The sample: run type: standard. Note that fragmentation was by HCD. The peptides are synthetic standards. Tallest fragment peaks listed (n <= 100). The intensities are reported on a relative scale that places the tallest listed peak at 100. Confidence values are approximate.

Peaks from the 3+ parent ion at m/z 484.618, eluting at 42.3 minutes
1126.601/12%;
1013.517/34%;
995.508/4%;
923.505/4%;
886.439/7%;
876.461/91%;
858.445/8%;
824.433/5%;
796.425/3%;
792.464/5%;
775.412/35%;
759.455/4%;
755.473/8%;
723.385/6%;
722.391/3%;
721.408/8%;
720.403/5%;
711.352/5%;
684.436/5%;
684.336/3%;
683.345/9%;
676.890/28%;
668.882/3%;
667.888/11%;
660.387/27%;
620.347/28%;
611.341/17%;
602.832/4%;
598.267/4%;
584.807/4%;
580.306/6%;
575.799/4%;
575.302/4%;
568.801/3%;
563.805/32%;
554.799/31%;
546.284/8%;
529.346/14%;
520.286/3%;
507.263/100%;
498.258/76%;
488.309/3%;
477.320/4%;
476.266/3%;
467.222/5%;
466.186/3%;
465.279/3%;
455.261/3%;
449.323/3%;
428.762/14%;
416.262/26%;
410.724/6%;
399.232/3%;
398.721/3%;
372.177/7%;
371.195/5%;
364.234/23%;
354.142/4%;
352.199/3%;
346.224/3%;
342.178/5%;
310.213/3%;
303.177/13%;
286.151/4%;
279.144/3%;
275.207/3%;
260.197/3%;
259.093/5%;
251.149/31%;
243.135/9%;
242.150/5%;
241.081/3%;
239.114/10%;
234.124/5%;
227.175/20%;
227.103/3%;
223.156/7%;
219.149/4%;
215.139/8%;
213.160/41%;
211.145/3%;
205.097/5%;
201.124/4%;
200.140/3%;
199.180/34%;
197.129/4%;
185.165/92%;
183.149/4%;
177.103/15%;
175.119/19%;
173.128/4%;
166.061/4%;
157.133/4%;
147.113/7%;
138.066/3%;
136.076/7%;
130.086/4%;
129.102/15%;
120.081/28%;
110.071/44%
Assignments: y1 +R at 175.119, y2 +Q at 303.177, y3 +L at 416.262, y4 +L at 529.346, y5 +M at 660.387, y6 +D at 775.412, y7 +T at 876.461, y8 +H at 1013.517, y8++ at 507.263, y9 +L at 1126.601, y9++ at 563.805, y10++ +I at 620.347, y11++ +L at 676.890, b2 +VL at 213.160, b7 at 792.464, b8 +M at 923.505, y2-NH3 at 286.151, y3-NH3 at 399.232, y7-H2O at 858.445, y8-H2O at 995.508, y8-H2O++ at 498.258, y9-H2O++ at 554.799, y10-H2O++ at 611.341, y11-H2O++ at 667.888, a2 at 185.165, internal-LI-CO at 199.180, internal-LH-CO at 223.156, internal-LI at 227.175, internal-HT at 239.114, internal-LQ at 242.150, internal-LH at 251.149, internal-LHT at 352.199, internal-HTD at 354.142, internal-ILH at 364.234, internal-ILHT at 465.279, internal-LHTD at 467.222, internal-LILH at 477.320, Imm-H at 110.071
What it could be: {"VLILHTDMLLQR": "very high, 99%"}
Modified residues: none; Theoretical neutral mass: 1450.8330 Da